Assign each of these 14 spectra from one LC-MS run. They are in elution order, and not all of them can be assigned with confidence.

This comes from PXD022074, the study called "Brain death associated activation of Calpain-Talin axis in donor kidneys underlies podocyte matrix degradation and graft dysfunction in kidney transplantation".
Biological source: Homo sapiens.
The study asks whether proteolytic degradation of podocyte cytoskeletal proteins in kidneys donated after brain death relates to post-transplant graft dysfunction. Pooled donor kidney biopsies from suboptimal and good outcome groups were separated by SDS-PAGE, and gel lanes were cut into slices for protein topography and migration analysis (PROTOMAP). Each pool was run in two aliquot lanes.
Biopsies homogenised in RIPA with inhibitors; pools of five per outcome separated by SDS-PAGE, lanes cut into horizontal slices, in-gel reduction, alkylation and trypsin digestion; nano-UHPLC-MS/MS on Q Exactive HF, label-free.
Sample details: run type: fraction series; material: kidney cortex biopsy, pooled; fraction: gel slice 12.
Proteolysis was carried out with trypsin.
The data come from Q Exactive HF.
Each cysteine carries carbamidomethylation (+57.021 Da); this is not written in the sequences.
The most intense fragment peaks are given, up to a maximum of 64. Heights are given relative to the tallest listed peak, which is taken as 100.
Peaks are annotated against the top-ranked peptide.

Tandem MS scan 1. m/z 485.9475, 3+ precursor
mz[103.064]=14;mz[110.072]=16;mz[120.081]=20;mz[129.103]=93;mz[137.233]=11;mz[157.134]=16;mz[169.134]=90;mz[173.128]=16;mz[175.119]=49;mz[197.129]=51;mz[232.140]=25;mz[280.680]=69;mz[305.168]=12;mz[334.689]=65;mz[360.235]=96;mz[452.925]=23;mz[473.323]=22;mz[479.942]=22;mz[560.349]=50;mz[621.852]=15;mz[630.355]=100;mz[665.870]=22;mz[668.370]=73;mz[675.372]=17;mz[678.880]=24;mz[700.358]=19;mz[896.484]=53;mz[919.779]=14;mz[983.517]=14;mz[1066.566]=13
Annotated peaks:
| m/z | ion |
|---|---|
| 175.12 | y_1 |
| 232.14 | y_2 |
| 360.24 | y_3 |
| 473.32 | y_4 |
| 560.35 | y_5 |
| 280.68 | y_5(2+) |
| 675.37 | y_6 |
| 630.36 | y_11(2+) |
| 665.87 | y_12(2+) |
| 197.13 | b_2 |
| 668.37 | b_6 |
| 334.69 | b_6(2+) |
| 896.48 | b_8 |
| 983.52 | b_9 |
| 621.85 | y_11-NH3(2+) |
| 169.13 | a_2 |
| 479.94 | precursor-H2O(3+) |
Leading candidate: [+26.0157]-VALRSDLDSLKGR (fair)
Observed mass: 1454.821 Da

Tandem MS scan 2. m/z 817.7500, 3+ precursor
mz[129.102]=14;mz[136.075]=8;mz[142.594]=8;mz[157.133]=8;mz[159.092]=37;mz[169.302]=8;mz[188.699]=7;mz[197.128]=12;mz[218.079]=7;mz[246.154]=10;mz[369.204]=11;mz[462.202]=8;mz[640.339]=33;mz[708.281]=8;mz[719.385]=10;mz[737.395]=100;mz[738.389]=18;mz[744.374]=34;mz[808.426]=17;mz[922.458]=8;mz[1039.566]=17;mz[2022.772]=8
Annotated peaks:
| m/z | ion |
|---|---|
| 640.34 | y_6 |
| 737.40 | y_7 |
| 369.20 | y_7(2+) |
| 808.43 | y_8 |
| 744.37 | b_6 |
| 1039.57 | b_9 |
| 129.10 | y_1-H2O |
| 197.13 | int PV |
| 159.09 | imm W |
Leading candidate: RMQSLQPVVSCGWLAPPPNGQK at M+1 (tentative)
Observed mass: 2450.228 Da (M+1 peak)

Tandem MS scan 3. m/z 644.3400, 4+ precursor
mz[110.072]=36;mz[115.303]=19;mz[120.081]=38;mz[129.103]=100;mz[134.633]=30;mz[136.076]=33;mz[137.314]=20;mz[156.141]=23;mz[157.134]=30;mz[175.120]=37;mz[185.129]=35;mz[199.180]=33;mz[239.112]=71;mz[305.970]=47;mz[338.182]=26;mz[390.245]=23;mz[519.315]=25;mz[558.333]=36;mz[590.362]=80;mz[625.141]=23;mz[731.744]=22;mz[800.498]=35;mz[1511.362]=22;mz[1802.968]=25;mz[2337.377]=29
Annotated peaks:
| m/z | ion |
|---|---|
| 175.12 | y_1 |
| 390.25 | y_3 |
| 590.36 | y_5 |
| 800.50 | y_7 |
| 239.11 | b_2 |
| 338.18 | b_3 |
| 110.07 | imm H |
| 120.08 | imm F |
Leading candidate: THVMLGAETEEKLFDAPLSISKR at M+2 (good)
PTMs: none
Observed mass: 2573.331 Da (M+2 peak)

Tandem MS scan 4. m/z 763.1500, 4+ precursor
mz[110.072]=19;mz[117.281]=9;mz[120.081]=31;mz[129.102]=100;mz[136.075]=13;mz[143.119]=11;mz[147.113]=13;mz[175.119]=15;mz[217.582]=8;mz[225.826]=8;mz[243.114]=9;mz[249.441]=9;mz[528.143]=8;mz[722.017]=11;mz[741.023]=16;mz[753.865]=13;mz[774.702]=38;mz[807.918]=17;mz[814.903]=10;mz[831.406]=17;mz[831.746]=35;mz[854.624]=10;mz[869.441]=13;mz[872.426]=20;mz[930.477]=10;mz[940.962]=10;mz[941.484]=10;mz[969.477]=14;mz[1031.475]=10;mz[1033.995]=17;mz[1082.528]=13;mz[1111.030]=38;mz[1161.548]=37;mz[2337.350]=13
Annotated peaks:
| m/z | ion |
|---|---|
| 175.12 | y_1 |
| 807.92 | y_14(2+) |
| 872.43 | y_15(2+) |
| 940.96 | y_16(2+) |
| 969.48 | y_17(2+) |
| 1034.00 | y_18(2+) |
| 1082.53 | y_19(2+) |
| 722.02 | y_19(3+) |
| 1111.03 | y_20(2+) |
| 741.02 | y_20(3+) |
| 1161.55 | y_21(2+) |
| 774.70 | y_21(3+) |
| 831.41 | y_23(3+) |
| 930.48 | y_26(3+) |
| 941.48 | y_9-H2O |
| 243.11 | b_2-NH3 |
| 110.07 | imm H |
| 831.75 | y_23(3+) M+1 |
Leading candidate: KMLALGITGPEGHELCRPEAVEAEATLR at M+1 (good)
PTMs: only the fixed ones
Protein: Dihydropyrimidinase (DPYS, Q14117)
Organism: Homo sapiens
Observed mass: 3048.571 Da (M+1 peak)

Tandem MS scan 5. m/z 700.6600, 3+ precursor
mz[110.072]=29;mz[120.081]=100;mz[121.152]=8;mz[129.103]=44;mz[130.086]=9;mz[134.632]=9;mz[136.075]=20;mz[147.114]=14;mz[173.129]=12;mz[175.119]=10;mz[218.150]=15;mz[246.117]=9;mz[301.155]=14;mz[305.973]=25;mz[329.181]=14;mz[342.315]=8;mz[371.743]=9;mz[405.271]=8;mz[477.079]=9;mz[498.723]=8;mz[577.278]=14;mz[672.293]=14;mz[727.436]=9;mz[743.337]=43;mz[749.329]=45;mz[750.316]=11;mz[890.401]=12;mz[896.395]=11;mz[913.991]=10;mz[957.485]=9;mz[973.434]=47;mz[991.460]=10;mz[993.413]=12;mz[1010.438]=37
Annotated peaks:
| m/z | ion |
|---|---|
| 147.11 | y_1 |
| 218.15 | y_2 |
| 577.28 | y_5 |
| 749.33 | y_7 |
| 896.40 | y_8 |
| 1010.44 | y_9 |
| 672.29 | b_5 |
| 743.34 | b_6 |
| 890.40 | b_7 |
| 991.46 | b_8 |
| 129.10 | y_1-H2O |
| 130.09 | y_1-NH3 |
| 329.18 | y_3-H2O |
| 993.41 | y_9-NH3 |
| 301.16 | b_2-H2O |
| 973.43 | b_8-H2O |
| 110.07 | imm H |
| 120.08 | imm F |
| 136.08 | imm Y |
Leading candidate: [+42.0106]-LYHSEAFTVNFGDTEEAK (fair)
Observed mass: 2098.958 Da

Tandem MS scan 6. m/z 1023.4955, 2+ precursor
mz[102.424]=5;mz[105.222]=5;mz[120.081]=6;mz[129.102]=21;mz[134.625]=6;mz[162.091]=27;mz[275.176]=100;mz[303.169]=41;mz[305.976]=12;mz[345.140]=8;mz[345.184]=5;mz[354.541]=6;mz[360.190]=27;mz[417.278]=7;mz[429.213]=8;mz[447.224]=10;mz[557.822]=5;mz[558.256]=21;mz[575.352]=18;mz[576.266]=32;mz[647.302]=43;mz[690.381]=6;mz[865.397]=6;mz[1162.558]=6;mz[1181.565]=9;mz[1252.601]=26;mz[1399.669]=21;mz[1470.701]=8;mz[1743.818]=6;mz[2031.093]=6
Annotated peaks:
| m/z | ion |
|---|---|
| 417.28 | y_4 |
| 575.35 | y_6 |
| 690.38 | y_7 |
| 1181.57 | y_11 |
| 1252.60 | y_12 |
| 1399.67 | y_13 |
| 1470.70 | y_14 |
| 1743.82 | y_17 |
| 303.17 | b_2 |
| 360.19 | b_3 |
| 447.22 | b_4 |
| 576.27 | b_5 |
| 647.30 | b_6 |
| 865.40 | b_8 |
| 129.10 | y_1-H2O |
| 429.21 | b_4-H2O |
| 558.26 | b_5-H2O |
| 275.18 | a_2 |
| 345.14 | int GSEA |
| 120.08 | imm F |
Leading candidate: [+26.0157]-LYGSEAFATDFQDSAAAKK (good)
PTMs: an acetaldehyde adduct on the N-terminus
Protein: Alpha-1-antichymotrypsin (SERPINA3, P01011)
Organism: Homo sapiens
Observed mass: 2044.976 Da

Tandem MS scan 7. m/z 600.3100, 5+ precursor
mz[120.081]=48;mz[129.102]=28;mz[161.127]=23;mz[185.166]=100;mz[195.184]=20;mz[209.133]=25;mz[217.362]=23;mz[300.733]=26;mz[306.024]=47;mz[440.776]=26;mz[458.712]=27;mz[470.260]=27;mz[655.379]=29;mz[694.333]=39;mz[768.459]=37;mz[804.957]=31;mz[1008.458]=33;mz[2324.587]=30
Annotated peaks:
| m/z | ion |
|---|---|
| 694.33 | y_6 |
| 1008.46 | y_18(2+) |
| 470.26 | b_5 |
| 655.38 | b_7 |
| 768.46 | b_8 |
| 185.17 | a_2 |
| 120.08 | imm F |
Leading candidate: VLDAAGKLVLPGGIDTHTHMQFPFMGSR at M+2 (tentative)
Observed mass: 2996.514 Da (M+2 peak)

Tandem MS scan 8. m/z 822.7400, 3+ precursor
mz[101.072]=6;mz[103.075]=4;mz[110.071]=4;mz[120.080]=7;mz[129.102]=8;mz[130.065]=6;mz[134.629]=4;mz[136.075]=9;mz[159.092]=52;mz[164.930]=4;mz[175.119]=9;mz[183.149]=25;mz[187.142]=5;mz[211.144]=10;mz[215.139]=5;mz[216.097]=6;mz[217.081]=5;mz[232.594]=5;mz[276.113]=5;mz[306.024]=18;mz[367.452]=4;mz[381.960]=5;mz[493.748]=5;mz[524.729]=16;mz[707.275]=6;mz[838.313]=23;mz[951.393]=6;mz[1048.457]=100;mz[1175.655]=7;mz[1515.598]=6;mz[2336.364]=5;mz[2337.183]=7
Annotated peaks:
| m/z | ion |
|---|---|
| 175.12 | y_1 |
| 707.28 | y_5 |
| 838.31 | y_6 |
| 951.39 | y_7 |
| 1048.46 | y_8 |
| 524.73 | y_8(2+) |
| 183.15 | int IP-CO |
| 187.14 | int IT-CO |
| 211.14 | int IP |
| 215.14 | int IT |
| 216.10 | int SQ |
| 101.07 | imm Q |
| 159.09 | imm W |
Leading candidate: LM[+15.9949]KGEITLSQWIPLMEENCR at M+2 (good); alternatively LM[+15.9949]KGEITLSQ[+0.9840]WIPLMEENCR at M+1 (speculative)
The extra dalton could be deamidation or an isotope peak.
PTMs: oxidation on M2
Protein: Bifunctional epoxide hydrolase 2 (EPHX2, P34913)
Organism: Homo sapiens
Observed mass: 2465.198 Da (M+2 peak)

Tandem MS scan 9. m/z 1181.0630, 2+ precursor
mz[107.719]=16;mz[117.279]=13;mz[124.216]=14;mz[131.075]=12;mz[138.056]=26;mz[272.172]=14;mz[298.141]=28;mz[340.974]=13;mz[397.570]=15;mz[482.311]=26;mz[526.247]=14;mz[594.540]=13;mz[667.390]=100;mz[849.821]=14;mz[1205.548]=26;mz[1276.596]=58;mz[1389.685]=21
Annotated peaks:
| m/z | ion |
|---|---|
| 272.17 | y_2 |
| 482.31 | y_4 |
| 667.39 | y_6 |
| 1276.60 | y_11 |
| 1389.69 | y_12 |
| 298.14 | int PEA |
Leading candidate: AM[+15.9949]DPEAEVLLAYEMN[+0.9840]GQPLPR (good)
PTMs: oxidation on M2 and deamidation on N15
Protein: Sulfite oxidase, mitochondrial (SUOX, P51687)
Organism: Homo sapiens
Observed mass: 2360.111 Da

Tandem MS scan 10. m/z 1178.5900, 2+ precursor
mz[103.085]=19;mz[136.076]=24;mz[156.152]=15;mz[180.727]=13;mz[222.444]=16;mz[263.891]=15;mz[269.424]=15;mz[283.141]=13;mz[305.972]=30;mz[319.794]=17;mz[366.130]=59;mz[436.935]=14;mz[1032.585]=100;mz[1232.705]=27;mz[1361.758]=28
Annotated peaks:
| m/z | ion |
|---|---|
| 1032.59 | y_9 |
| 1232.71 | y_11 |
| 1361.76 | y_12 |
| 366.13 | b_3 |
| 136.08 | imm Y |
Leading candidate: SDYISDEALESLPGFKEIVSR at M+1 (tentative)
Observed mass: 2355.165 Da (M+1 peak)

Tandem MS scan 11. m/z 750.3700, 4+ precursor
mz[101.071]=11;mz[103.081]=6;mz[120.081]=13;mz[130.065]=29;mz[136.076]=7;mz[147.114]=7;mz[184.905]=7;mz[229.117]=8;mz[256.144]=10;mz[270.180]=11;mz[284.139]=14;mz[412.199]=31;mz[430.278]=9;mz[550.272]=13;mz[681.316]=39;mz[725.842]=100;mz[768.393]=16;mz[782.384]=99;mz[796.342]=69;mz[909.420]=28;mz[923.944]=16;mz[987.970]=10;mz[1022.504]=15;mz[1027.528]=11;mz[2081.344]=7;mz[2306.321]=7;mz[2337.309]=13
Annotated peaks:
| m/z | ion |
|---|---|
| 550.27 | y_4 |
| 681.32 | y_5 |
| 796.34 | y_6 |
| 909.42 | y_7 |
| 1022.50 | y_8 |
| 1027.53 | b_9 |
| 725.84 | b_13(2+) |
| 782.38 | b_14(2+) |
| 923.94 | b_16(2+) |
| 987.97 | b_17(2+) |
| 229.12 | int ID |
| 256.14 | int PW-CO |
| 284.14 | int PW |
| 412.20 | int PWQ |
| 101.07 | imm Q |
| 120.08 | imm F |
Leading candidate: IMRDSPVIDGHNDLPWQLLDMFNNR at M+2 (good)
PTMs: none
Protein: Dipeptidase 1 (DPEP1, P16444)
Organism: Homo sapiens
Observed mass: 2997.451 Da (M+2 peak)

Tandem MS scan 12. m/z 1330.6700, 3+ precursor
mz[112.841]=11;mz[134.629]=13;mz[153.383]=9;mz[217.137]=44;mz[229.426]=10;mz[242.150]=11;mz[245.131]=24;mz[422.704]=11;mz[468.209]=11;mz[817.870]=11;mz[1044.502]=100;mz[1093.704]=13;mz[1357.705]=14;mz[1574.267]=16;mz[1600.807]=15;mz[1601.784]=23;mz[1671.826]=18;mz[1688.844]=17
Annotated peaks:
| m/z | ion |
|---|---|
| 1044.50 | y_8 |
| 1357.71 | y_11 |
| 1600.81 | y_14 |
| 1671.83 | y_15 |
| 245.13 | b_2 |
| 1688.84 | b_14 |
| 217.14 | a_2 |
| 242.15 | int LQ |
Leading candidate: MLLQQDLSSYKFPHLQNCLAGGESLLPETLENWR at M+2 (speculative); alternatively MLLQQDLSSYKFPHLQN[+0.9840]CLAGGESLLPETLENWR at M+1 (speculative); alternatively MLLQQDLSSYKFPHLQ[+0.9840]NCLAGGESLLPETLENWR at M+1 (speculative)
The extra dalton could be deamidation or an isotope peak.
Observed mass: 3988.988 Da (M+2 peak)

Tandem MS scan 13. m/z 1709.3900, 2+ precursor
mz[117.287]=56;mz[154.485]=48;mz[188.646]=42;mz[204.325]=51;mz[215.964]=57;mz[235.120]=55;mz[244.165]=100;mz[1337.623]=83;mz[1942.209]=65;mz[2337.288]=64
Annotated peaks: no assignments
Leading candidate: unknown
Observed mass: 3416.765 Da

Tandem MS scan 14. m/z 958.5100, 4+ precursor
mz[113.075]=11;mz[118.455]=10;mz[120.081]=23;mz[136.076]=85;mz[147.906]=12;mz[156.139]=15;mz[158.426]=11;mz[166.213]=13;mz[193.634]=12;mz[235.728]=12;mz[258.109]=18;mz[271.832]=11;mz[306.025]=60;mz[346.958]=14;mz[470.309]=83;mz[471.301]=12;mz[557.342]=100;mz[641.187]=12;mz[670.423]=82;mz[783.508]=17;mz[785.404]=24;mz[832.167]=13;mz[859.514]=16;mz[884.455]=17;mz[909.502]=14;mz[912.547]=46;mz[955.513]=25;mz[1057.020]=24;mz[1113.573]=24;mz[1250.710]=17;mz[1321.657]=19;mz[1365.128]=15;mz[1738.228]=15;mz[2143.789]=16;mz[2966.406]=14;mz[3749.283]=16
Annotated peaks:
| m/z | ion |
|---|---|
| 470.31 | y_4 |
| 557.34 | y_5 |
| 670.42 | y_6 |
| 783.51 | y_7 |
| 912.55 | y_8 |
| 1250.71 | b_11 |
| 1057.02 | b_19(2+) |
| 1113.57 | b_20(2+) |
| 258.11 | int QE |
| 136.08 | imm Y |
Leading candidate: KHPAAQLEYVICDSQSSVVLASQEYLELLSPVVR at M+2 (tentative)
Observed mass: 3830.011 Da (M+2 peak)